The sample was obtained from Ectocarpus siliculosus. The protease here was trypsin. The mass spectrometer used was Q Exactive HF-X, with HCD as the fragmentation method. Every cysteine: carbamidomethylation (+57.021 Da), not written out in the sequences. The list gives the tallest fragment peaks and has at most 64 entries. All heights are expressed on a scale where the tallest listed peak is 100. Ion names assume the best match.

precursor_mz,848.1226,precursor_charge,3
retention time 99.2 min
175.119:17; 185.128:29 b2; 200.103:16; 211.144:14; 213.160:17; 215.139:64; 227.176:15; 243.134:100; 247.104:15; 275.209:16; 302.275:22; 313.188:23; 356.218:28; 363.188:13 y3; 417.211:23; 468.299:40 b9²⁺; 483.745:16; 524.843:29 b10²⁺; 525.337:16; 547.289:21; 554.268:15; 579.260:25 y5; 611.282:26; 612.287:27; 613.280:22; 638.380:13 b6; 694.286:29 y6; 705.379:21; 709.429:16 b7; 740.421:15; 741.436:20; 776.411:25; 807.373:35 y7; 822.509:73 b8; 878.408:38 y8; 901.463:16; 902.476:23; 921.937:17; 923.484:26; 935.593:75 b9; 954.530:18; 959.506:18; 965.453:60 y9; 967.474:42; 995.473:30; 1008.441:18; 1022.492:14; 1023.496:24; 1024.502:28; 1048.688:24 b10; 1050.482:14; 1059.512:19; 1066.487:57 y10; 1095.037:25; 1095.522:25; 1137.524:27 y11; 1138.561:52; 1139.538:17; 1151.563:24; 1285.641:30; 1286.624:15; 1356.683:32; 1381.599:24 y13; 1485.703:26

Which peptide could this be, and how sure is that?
{"AIIKDPAILLLDEATSALDSESEK": "99%"}

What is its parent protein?
ATP-binding cassette, sub-family B (MDR/TAP), member 1A (Esi_0109_0017, D7FHL1), residues 543 to 566; number of other genes with the same peptide: 3.

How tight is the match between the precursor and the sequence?
The mass error is +1.4 ppm, as the calculated m/z is 848.1215.

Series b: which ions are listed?
b2, b6, b7, b8, b9 and b10.